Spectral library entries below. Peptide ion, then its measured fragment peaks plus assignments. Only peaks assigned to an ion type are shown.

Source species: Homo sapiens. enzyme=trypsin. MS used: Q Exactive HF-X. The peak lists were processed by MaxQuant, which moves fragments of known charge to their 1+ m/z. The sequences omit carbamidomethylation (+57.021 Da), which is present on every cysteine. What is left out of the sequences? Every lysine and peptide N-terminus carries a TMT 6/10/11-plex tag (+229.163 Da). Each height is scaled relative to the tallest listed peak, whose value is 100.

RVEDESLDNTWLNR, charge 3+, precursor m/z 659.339
102.055 [28](immonium E)  159.092 [61](immonium W)  175.120 [58](y1+)  217.083 [17](internal ES)  230.171 [100](cleaved tag)  272.136 [23](y2-NH3+)  289.163 [16](y2+)  365.209 [80](b4++)
402.247 [29](y3+)  586.389 [20](a3+)  588.326 [26](y4+)  614.384 [31](b3+)  689.375 [20](y5+)  712.385 [21](b4-NH3+)  729.411 [15](b4+)  803.419 [41](y6+)
830.459 [25](a5+)  858.454 [40](b5+)  917.491 [30](a6+)  945.486 [41](b6+)  1173.598 [63](b8+)  1287.640 [29](b9+)
Assignment confidence: 99%

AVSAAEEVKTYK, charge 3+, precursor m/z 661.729
230.171 [100](cleaved tag)  273.213 [10](a1+)  301.209 [25](b1+)  372.282 [6](a2+)  376.277 [24](y1+)  400.277 [14](b2+)  487.308 [11](b3+)  539.339 [9](y2+)
558.347 [7](b4+)  640.390 [12](y3+)  758.427 [7](b6+)  997.648 [9](y4+)  1096.716 [7](y5+)  1343.797 [6](b9+)  1682.973 [7](y11+)  1983.179 [71](p+)
Assignment confidence: 99%